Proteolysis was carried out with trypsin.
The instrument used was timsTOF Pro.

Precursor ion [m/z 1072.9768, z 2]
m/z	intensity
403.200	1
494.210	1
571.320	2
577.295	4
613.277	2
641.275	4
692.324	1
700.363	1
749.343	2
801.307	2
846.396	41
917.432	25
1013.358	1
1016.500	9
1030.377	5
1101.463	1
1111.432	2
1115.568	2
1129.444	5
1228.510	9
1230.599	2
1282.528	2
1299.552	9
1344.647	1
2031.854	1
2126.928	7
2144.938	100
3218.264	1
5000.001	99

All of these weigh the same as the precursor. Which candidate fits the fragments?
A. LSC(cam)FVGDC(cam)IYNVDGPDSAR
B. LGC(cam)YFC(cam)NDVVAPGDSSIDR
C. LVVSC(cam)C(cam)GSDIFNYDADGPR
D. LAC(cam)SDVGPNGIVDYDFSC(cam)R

Candidate B. Matched b and y fragment ions: 1 for A, 17 for B, 1 for C and 1 for D.

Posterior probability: 99%
Fragment annotation:
precursor	2144.938
y8	846.396
y9	917.432
b10	1228.510
b11	1299.552
y10	1016.500
b9	1129.444
b8	1030.377
y5	577.295
b5	641.275
b11-NH3	1282.528
b9-H2O	1111.432
y11	1115.568
y7	749.343
b6	801.307
y12	1230.599
a5	613.277
b8-NH3	1013.358
y18	2031.854
y6	692.324
b4	494.210
y13	1344.647